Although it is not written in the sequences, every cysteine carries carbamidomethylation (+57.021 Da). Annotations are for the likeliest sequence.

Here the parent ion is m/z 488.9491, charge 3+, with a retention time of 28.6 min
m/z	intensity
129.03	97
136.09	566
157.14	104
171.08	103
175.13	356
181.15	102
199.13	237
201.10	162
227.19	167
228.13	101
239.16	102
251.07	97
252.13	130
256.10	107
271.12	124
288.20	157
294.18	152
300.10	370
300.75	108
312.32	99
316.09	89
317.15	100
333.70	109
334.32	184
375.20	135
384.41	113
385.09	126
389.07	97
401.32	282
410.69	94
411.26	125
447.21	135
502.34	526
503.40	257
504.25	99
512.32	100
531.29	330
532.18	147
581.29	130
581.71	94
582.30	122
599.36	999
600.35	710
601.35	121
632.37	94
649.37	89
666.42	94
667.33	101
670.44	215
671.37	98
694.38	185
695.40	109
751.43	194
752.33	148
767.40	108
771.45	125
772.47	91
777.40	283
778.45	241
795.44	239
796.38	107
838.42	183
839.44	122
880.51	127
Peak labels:
* 175.13 = y1 +R
* 288.20 = y2 +L
* 401.32 = y3 +L
* 502.34 = y4 +T
* 599.36 = y5 +P
* 300.10 = y5²⁺
* 670.44 = y6 +A
* 771.45 = y7 +T
* 256.10 = b2 +VR
* 531.29 = b4 +QF
* 694.38 = b5 +Y
* 795.44 = b6 +T
* 157.14 = y1-H2O
* 239.16 = b2-NH3
* 777.40 = b6-H2O
* 666.42 = a5
* 136.09 = Y immonium
* 532.18 = b4+i
* 671.37 = y6+i
* 695.40 = b5+i
* 796.38 = b6+i
Plausible peptides:
#1 VRQFYTAPTLLR - 99%
Chemical formula: C68H109N19O17; Bonds covered: 9 of 11; Species: Chlamydomonas reinhardtii; Precursor neutral mass: 1463.825 Da; Residues whose order the peaks leave open: V1-R2, Q3-F4

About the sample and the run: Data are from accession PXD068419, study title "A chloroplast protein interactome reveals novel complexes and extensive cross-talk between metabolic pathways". The biological source of the sample is Chlamydomonas reinhardtii. Experimental condition: material: cells; genotype: expressing Venus-3xFLAG-tagged chloroplast protein; treatment: anti-FLAG affinity purification; medium: TP medium, air bubbling, 150 umol photons m-2 s-1 light; extract: FLAG pull-down eluate, in-gel tryptic digest. The peptides come from proteins digested with trypsin. Which instrument? Orbitrap Fusion Lumos. MS2 resolution: low (0.5 m/z tolerance).